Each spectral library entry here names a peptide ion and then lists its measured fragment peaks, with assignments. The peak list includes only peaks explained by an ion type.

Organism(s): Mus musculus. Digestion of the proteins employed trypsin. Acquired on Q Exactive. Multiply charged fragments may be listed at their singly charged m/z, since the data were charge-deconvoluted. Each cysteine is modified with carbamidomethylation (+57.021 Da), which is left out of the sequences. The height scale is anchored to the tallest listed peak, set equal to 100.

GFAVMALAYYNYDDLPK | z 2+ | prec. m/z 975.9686
peak 136.076 25.4 (Imm-Y);
peak 143.118 8.5 (internal AV-CO);
peak 147.113 9.9 (y1);
peak 157.133 2.4 (internal AL-CO);
peak 171.113 4.5 (internal AV);
peak 175.090 1.6 (internal MA-CO);
peak 177.102 33.0 (a2);
peak 183.149 2.4 (internal LP-CO);
peak 185.128 6.1 (internal AL);
peak 203.085 9.4 (internal MA);
peak 205.097 64.3 (b2);
peak 207.112 1.3 (internal AY-CO);
peak 211.144 1.9 (internal LP);
peak 219.113 1.6 (internal FA);
peak 226.155 10.3 (y2-H2O);
peak 231.061 1.1 (internal DD);
peak 235.108 3.4 (internal AY);
peak 244.166 56.3 (y2);
peak 250.118 7.2 (internal YN-CO);
peak 256.165 5.7 (internal ALA);
peak 276.134 100.0 (b3);
peak 278.114 22.2 (internal YN);
peak 302.152 18.4 (internal AVM);
peak 316.169 6.5 (internal MAL);
peak 347.209 9.2 (a4);
peak 357.250 14.5 (y3);
peak 373.190 6.0 (internal AVMA);
peak 375.204 14.3 (b4);
peak 394.126 8.8 (internal YDD);
peak 441.176 13.1 (internal YYN);
peak 472.278 18.2 (y4);
peak 506.245 1.6 (b5);
peak 508.166 16.4 (internal NYDD);
peak 549.284 5.0 (a6);
peak 556.207 3.2 (internal YNYD);
peak 577.283 7.3 (b6);
peak 587.310 6.7 (y5);
peak 750.368 8.6 (y6);
peak 864.419 6.5 (y7);
peak 865.410 4.0 (y15-NH3^2);
peak 1027.475 12.0 (y8);
peak 1190.538 14.1 (y9);
peak 1261.584 15.1 (y10);
peak 1445.696 2.5 (y12);
peak 1576.751 1.3 (y13)
Reliability: near certain, 99%

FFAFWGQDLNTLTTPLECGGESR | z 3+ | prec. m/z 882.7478
peak 183.149 11.7 (internal PL-CO);
peak 191.118 2.3 (internal FA-CO);
peak 211.144 6.8 (internal PL);
peak 216.099 1.3 (y4-NH3^2);
peak 219.114 2.5 (internal FA);
peak 244.091 1.8 (internal QD);
peak 262.152 17.3 (y2);
peak 267.149 36.3 (a2);
peak 295.145 43.2 (b2);
peak 301.114 5.7 (internal GQD);
peak 306.160 1.1 (internal FW-CO);
peak 334.156 5.0 (internal FW);
peak 340.186 2.7 (internal PLE);
peak 357.179 2.2 (internal QDL);
peak 366.182 31.7 (b3);
peak 404.123 1.3 (internal ECGG);
peak 405.193 1.7 (internal AFW);
peak 485.259 2.7 (a4);
peak 487.195 3.7 (internal WGQD);
peak 505.237 8.5 (y5);
peak 513.254 3.0 (b4);
peak 665.267 21.4 (y6);
peak 699.330 2.4 (b5);
peak 794.305 20.6 (y7);
peak 907.394 12.1 (y8);
peak 1004.448 100.0 (y9);
peak 1105.490 16.4 (y10);
peak 1206.539 32.3 (y11);
peak 1319.632 1.7 (y12)
Reliability: near certain, 99%

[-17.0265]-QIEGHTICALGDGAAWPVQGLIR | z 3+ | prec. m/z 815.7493
peak 173.056 3.1 (internal GD);
peak 175.119 11.3 (y1);
peak 197.128 4.0 (a2);
peak 299.171 3.1 (internal QGL);
peak 315.128 2.1 (internal DGAA);
peak 325.187 3.8 (internal PVQ);
peak 520.254 3.3 (a5);
peak 548.242 2.4 (b5);
peak 569.338 2.4 (y5-NH3);
peak 586.368 8.8 (y5);
peak 631.288 2.6 (b6-H2O);
peak 649.297 9.1 (b6);
peak 685.431 5.5 (y6);
peak 744.374 4.7 (b7-H2O);
peak 762.375 5.8 (b7);
peak 782.489 100.0 (y7);
peak 922.405 9.3 (b8);
peak 968.567 18.6 (y8);
peak 993.448 25.9 (b9);
peak 1039.615 4.9 (y9)
Reliability: near certain, 99%

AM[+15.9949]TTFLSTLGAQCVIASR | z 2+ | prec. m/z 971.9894
peak 155.081 1.9 (b2-CH4SO);
peak 158.093 2.3 (y1-NH3);
peak 175.119 13.0 (y1);
peak 185.093 10.8 (internal TT-H2O);
peak 201.123 1.8 (internal LS);
peak 203.103 1.4 (internal TT);
peak 219.080 20.6 (b2);
peak 221.128 1.8 (internal TF-CO);
peak 231.080 1.6 (internal M[+15.9949]T-H2O);
peak 245.127 1.2 (y2-NH3);
peak 249.091 3.8 (internal M[+15.9949]T);
peak 249.124 3.1 (internal TF);
peak 256.129 5.5 (b3-CH4SO);
peak 262.151 11.7 (y2);
peak 302.117 8.0 (b3-H2O);
peak 320.127 11.9 (b3);
peak 333.190 23.2 (y3);
peak 362.209 1.7 (internal TFL);
peak 373.190 1.1 (internal CVI);
peak 388.169 1.2 (internal QCV);
peak 403.165 18.7 (b4-H2O);
peak 446.274 13.3 (y4);
peak 545.342 6.1 (y5);
peak 550.234 2.3 (b5-H2O);
peak 617.332 1.3 (b6-CH4SO);
peak 663.320 2.6 (b6-H2O);
peak 705.375 6.9 (y6);
peak 833.431 11.9 (y7);
peak 904.467 12.1 (y8);
peak 944.466 1.4 (y9-NH3);
peak 961.489 100.0 (y9);
peak 1074.569 36.5 (y10);
peak 1175.622 38.5 (y11);
peak 1262.652 94.7 (y12);
peak 1375.739 28.0 (y13);
peak 1522.804 38.5 (y14);
peak 1623.866 1.7 (y15);
peak 1724.918 2.5 (y16)
Reliability: near certain, 99%

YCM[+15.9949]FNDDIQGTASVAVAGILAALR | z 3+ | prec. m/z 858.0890
peak 185.128 1.7 (internal LA);
peak 186.087 3.7 (internal QG);
peak 242.150 10.0 (internal IQ);
peak 258.145 4.6 (internal ASV);
peak 271.176 2.8 (y2-NH3);
peak 288.202 2.9 (y2);
peak 299.170 1.9 (internal IQG);
peak 308.073 2.3 (internal CM[+15.9949]);
peak 324.101 15.6 (b2);
peak 342.215 2.8 (y3-NH3);
peak 359.241 7.9 (y3);
peak 430.278 13.2 (y4);
peak 471.134 6.2 (b3);
peak 543.361 25.5 (y5);
peak 618.207 2.2 (b4);
peak 656.447 7.3 (y6);
peak 713.468 100.0 (y7);
peak 784.503 68.1 (y8);
peak 883.575 48.8 (y9);
peak 954.611 82.1 (y10);
peak 962.303 38.2 (b7);
peak 1053.676 9.2 (y11);
peak 1075.388 4.8 (b8);
peak 1140.707 23.4 (y12);
peak 1211.738 6.1 (y13)
Reliability: near certain, 99%